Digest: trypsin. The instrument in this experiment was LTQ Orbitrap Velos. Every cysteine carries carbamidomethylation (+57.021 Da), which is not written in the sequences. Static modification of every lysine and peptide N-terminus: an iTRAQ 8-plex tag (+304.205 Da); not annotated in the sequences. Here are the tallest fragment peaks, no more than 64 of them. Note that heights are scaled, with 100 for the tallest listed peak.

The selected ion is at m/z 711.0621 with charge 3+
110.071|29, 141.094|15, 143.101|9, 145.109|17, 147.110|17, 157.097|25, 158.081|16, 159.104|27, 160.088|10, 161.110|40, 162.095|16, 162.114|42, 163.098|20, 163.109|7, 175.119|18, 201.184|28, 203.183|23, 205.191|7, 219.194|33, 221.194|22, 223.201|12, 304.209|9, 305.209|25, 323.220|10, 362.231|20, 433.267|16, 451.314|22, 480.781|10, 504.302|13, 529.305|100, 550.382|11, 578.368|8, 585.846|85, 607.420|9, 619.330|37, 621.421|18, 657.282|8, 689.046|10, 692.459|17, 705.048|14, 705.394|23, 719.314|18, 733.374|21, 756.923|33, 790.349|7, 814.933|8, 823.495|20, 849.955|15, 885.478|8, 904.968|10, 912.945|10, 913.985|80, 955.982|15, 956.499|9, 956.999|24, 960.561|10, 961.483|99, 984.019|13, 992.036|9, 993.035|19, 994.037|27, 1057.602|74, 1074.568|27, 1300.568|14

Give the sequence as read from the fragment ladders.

The uncharged mass of the precursor at m/z 711.0621 (3+) is 2130.164 Da.

Starting from water plus a proton (19.018), the y series reads from the C-terminus:
y1 175.119: +156.101 = R
y2 607.420: +432.301 = K(+304.21)
y4 823.495: +216.075 = a gap that fits D + T, or E + S (order open)
y5 960.561: +137.066 = H
y6 1057.602: +97.041 = P
The gap from the last y ion to the whole peptide (MH+) is 1073.57, which corresponds to a gap (residues unknown)

The b-ion series, read from the N-terminus, with a start of 1.007 (one proton):
b1 362.231: +361.224 = G with the terminal +304.21
b2 433.267: +71.036 = A
b3 504.302: +71.035 = A
b4 619.330: +115.028 = D
b? 733.374: +114.044 = a mass that would fit N, or G + G
b? 961.483: +228.109 = a gap that fits D + L/I, or E + V, or M + P (order open)
b? 1074.568: +113.085 = L/I

Reading, N- to C-terminus: GAAD[114.044 Da][228.109 Da]LPH[216.075 Da]KR (unresolved stretches are given as masses). L is written for L/I.

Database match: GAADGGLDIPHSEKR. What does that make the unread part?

114.044 = GG (calculated 114.043)
228.109 = LD (calculated 228.111)
216.075 = SE (calculated 216.075)
Whole peptide: calculated 2130.164 Da, measured 2130.164.

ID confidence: 99%
Annotated peaks: {"Imm-H": 110.071, "y1": 175.119, "y2(2+)": 304.209, "whole tag": 305.209, "b1": 362.231, "b2": 433.267, "y5(2+)": 480.781, "b3": 504.302, "y6(2+)": 529.305, "y7(2+)": 585.846, "y2": 607.420, "b4": 619.330, "precursor-H2O(3+)": 705.048, "precursor-NH3(3+)": 705.394, "b6": 733.374, "y11(2+)": 756.923, "y4": 823.495, "y13(2+)": 849.955, "y14(2+)": 885.478, "y5": 960.561, "b8": 961.483, "y6": 1057.602, "b9": 1074.568}